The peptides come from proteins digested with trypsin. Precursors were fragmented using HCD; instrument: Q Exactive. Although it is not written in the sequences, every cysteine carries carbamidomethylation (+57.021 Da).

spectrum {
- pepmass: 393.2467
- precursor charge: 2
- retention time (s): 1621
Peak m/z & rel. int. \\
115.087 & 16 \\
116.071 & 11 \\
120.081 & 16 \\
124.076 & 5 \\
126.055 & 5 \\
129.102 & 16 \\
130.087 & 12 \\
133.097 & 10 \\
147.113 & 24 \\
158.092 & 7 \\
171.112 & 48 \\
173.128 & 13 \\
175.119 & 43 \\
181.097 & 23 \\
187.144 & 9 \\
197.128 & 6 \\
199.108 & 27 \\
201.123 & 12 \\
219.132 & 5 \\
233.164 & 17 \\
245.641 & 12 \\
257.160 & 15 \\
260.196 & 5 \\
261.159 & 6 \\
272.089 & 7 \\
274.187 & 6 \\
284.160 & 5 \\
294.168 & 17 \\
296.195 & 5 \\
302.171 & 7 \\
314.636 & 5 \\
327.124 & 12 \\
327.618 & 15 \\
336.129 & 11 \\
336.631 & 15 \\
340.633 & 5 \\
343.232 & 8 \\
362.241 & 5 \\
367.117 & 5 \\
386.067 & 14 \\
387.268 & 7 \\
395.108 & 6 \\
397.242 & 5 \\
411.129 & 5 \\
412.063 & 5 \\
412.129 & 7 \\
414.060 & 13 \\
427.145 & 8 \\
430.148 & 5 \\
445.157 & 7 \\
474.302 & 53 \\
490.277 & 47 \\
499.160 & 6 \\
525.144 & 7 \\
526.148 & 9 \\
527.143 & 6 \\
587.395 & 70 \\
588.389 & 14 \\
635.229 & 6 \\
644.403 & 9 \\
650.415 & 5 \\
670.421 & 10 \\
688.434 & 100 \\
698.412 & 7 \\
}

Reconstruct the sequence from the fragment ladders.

The neutral mass calculated from the precursor m/z 393.2467 and charge 2+ is 784.479 Da.

y series | from C-terminus | start H2O + H+ (19.018):
y1 175.119: +156.101 = R
y2 274.187: +99.068 = V
y3 387.268: +113.081 = L/I
y4 474.302: +87.034 = S
y6 688.434: +214.132 = tentatively L/I + T, order unknown
MH+ exceeds the last y ion by 97.05, corresponding to P

That gives P[214.132]SLVR; these steps do not settle the rest. L = Leu or Ile.

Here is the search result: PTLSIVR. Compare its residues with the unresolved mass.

TL accounts for the 214.132 gap (calc. 214.132).
Its calculated mass is 784.481 Da, and the precursor gives 784.479.

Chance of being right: 99%
Fragment assignments:
ion	m/z
y1-NH3	158.092
a2	171.112
int. LS-CO	173.128
y1	175.119
b2-H2O	181.097
b2	199.108
int. LS	201.123
y2-NH3	257.160
y2	274.187
int. TLS-H2O	284.160
int. TLS	302.171
y3	387.268
y4	474.302
y6-H2O	670.421
y6	688.434